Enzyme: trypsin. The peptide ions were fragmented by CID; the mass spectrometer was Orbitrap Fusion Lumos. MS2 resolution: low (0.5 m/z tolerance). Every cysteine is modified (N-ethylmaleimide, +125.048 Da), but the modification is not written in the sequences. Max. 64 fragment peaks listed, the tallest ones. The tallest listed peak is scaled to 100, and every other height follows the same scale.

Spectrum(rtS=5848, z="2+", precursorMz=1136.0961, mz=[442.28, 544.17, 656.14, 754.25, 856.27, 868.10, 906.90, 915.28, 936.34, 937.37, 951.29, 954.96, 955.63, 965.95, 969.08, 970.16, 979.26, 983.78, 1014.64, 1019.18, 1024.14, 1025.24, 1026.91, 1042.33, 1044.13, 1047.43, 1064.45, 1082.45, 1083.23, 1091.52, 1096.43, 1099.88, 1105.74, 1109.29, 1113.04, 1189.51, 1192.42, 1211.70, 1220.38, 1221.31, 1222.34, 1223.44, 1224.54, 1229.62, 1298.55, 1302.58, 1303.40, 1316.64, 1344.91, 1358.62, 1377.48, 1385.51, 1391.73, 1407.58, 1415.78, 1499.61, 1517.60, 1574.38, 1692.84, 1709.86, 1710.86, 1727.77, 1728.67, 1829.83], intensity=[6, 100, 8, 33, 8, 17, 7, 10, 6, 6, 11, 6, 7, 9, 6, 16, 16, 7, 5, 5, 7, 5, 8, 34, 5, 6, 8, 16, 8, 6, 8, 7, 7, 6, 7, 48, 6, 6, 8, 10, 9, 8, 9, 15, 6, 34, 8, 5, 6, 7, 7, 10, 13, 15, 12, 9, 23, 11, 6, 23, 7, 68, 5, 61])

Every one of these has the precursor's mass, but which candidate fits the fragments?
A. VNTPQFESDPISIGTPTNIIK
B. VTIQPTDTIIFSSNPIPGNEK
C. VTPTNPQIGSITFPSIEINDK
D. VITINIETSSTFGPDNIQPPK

B, namely VTIQPTDTIIFSSNPIPGNEK.

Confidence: 0.99
Peaks accounted for: 442.28 = b4, 544.17 = y5, 754.25 = y7, 856.27 = b8, 915.28 = y17^2+, 951.29 = b9-H2O, 979.26 = y18^2+, 1026.91 = y19-H2O^2+, 1042.33 = y10, 1064.45 = b10-H2O, 1082.45 = b10, 1189.51 = y11, 1211.70 = b11-H2O, 1229.62 = b11, 1298.55 = b12-H2O, 1302.58 = y12, 1303.40 = y12 isotope, 1316.64 = b12, 1385.51 = b13-H2O, 1415.78 = y13, 1499.61 = b14-H2O or y14-NH3, 1517.60 = b14, 1709.86 = b16-H2O, 1727.77 = b16, 1728.67 = b16 isotope, 1829.83 = y17